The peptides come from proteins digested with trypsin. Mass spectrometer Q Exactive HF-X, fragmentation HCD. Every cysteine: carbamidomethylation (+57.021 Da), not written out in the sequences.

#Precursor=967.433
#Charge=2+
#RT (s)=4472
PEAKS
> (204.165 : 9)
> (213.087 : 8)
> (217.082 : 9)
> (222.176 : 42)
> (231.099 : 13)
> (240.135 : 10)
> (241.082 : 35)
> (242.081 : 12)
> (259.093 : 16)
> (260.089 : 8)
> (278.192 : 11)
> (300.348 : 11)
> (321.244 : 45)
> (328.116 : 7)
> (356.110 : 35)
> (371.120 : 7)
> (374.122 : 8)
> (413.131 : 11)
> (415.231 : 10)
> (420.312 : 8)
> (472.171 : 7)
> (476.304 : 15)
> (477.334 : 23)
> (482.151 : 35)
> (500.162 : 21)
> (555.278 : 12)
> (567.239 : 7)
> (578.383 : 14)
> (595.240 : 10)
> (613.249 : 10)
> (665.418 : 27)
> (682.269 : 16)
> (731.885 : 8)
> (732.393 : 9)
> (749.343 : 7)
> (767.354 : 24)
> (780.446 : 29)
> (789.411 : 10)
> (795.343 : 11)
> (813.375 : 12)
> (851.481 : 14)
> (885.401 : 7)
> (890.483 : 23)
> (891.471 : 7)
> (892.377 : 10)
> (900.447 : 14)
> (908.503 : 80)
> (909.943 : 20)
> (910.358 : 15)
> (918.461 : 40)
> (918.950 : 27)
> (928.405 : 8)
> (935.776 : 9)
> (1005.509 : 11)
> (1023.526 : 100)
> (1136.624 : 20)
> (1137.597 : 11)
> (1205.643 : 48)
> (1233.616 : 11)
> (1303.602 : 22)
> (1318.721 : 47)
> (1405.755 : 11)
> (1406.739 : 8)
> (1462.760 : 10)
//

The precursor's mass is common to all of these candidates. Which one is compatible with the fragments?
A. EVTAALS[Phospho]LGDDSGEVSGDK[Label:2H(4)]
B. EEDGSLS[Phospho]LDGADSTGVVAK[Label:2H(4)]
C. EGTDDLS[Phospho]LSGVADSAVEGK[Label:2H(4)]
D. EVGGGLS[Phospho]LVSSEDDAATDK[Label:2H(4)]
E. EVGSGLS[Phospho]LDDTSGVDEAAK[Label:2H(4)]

Candidate B: EEDGSLS[Phospho]LDGADSTGVVAK[Label:2H(4)]. Compare the matched b and y ions: 0 for A, 14 for B, 3 for C, 0 for D and 1 for E.

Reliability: very strong, 99%
Interpreted peaks: 204.17 is y2-H2O, 222.18 is y2, 231.10 is a2, 241.08 is b2-H2O, 259.09 is b2, 260.09 is int. DGS, 321.24 is y3, 356.11 is b3-H2O, 374.12 is b3, 413.13 is b4-H2O, 420.31 is y4, 477.33 is y5, 500.16 is b5-H2O, 578.38 is y6, 613.25 is b6-H2O, 665.42 is y7, 731.89 is y16-H3PO4++, 732.39 is y16-H3PO4++ isotope, 780.45 is y8, 789.41 is y17-H3PO4++, 813.38 is b8-H3PO4, 851.48 is y9, 890.48 is y10-H2O, 891.47 is y10-NH3, 908.50 is y10, 918.46 is precursor-H3PO4++, 928.41 is b9-H3PO4, 1005.51 is y11-H2O, 1023.53 is y11, 1136.62 is y12, 1205.64 is y13-H3PO4, 1303.60 is y13, 1318.72 is y14-H3PO4, 1405.76 is y15-H3PO4, 1462.76 is y16-H3PO4